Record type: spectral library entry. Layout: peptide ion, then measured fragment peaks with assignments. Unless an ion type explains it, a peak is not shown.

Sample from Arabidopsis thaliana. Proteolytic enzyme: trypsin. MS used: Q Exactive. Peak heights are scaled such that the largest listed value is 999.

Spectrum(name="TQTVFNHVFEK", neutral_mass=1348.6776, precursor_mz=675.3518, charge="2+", mz=np.array([423.227, 498.248, 659.353, 920.467, 1019.534, 1120.585]), relInt=np.array([143, 108, 95, 637, 422, 999]), ion=["y_3", "internal-VFNH", "y_5", "y_7", "y_8", "y_9"])
Confidence in the match: 99%